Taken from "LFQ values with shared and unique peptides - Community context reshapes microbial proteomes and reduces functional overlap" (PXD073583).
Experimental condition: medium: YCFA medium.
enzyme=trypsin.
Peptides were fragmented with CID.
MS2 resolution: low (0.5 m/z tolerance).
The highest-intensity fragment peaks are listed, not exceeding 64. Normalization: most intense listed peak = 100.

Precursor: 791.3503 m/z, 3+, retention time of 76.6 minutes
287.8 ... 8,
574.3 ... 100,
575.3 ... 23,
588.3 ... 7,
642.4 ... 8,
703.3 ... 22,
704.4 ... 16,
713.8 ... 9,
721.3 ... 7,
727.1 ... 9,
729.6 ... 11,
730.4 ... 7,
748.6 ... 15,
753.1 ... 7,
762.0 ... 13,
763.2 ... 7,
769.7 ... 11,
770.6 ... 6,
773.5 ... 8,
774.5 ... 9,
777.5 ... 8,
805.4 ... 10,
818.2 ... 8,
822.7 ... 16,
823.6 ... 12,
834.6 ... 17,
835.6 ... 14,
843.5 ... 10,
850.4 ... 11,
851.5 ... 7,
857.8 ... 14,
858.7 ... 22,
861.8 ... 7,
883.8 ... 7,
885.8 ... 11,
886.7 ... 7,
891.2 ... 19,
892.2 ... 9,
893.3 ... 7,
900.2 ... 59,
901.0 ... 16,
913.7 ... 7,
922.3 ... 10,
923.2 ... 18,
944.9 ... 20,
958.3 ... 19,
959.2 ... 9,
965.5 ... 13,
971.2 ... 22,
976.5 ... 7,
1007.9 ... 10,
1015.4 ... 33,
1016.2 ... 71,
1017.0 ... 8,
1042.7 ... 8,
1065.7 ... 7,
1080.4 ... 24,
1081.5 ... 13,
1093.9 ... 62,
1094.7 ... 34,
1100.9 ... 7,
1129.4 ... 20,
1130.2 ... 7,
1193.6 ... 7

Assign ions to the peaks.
{"y5(2+)": 287.8, "y5": 574.3, "y5 isotope": 575.3, "y10-18(2+)": 588.3, "b6": 642.4, "y6": 703.3, "y12(2+)": 727.1, "b13(2+)": 762.0, "b7": 805.4, "y7": 850.4, "y7 isotope": 851.5, "b15(2+)": 900.2, "y15(2+)": 922.3, "y8": 965.5, "y16(2+)": 971.2, "b18(2+)": 1042.7, "y9": 1080.4, "y9 isotope": 1081.5, "y18(2+)": 1093.9, "y10": 1193.6}

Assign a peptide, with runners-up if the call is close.
GKDMPIYDQMLDDFEPGMNR
Match confidence: almost certain
Runners-up: none

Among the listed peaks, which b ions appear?
b6, b7, b13, b15 and b18.

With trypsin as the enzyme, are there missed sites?
Cleavage did not occur after K2; the total is 1.

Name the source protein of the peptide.
Metal-dependent carboxypeptidase (SAMN02745229_03509, A0A1M6DD44, Butyrivibrio fibrisolvens), residues 147 to 166.

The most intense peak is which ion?
m/z: 574.3 | Ion: y5 | Description: the last 5 residues (PGMNR), charge 1+